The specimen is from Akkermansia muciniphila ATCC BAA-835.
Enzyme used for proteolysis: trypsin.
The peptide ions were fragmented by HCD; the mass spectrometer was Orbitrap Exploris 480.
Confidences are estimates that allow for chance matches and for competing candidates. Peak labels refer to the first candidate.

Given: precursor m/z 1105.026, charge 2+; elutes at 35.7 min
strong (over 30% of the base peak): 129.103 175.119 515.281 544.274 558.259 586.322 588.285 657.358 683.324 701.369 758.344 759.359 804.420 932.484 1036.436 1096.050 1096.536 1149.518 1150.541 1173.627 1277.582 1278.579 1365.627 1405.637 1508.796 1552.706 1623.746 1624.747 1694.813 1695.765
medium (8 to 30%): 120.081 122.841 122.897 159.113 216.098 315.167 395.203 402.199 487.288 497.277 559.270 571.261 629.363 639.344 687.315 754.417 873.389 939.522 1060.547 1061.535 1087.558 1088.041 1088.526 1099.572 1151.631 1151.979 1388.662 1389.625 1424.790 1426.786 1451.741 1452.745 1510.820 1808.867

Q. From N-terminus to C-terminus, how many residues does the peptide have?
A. It contains 19 residues.

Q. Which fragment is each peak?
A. 175.12 y1 +R | 395.20 y3 +GY | 558.26 y4 +Y | 687.32 y5 +E | 758.34 y6 +A | 1036.44 y8 +YD | 1149.52 y9 +I | 1277.58 y10 +Q | 1405.64 y11 +Q | 1552.71 y12 +F | 1623.75 y13 +A | 315.17 b3 +KGE | 402.20 b4 +S | 515.28 b5 +L | 586.32 b6 +A | 657.36 b7 +A | 804.42 b8 +F | 932.48 b9 +Q | 1060.55 b10 +Q | 1173.63 b11 +I | 497.28 b5-H2O | 639.34 b7-H2O | 487.29 a5 | 629.36 a7 | 1096.54 precursor-NH3 2+ | 120.08 F immonium | 1278.58 y10 isotope | 1624.75 y13 isotope

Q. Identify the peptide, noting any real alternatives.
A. KGESLAAFQQIYDAEYGYR - 0.90
Looks chimeric with: ITNMQIPGVITEASPIPGADGK [z=2] - 544.27 y6 | 588.29 b5 | 701.37 b6 | 1508.80 y16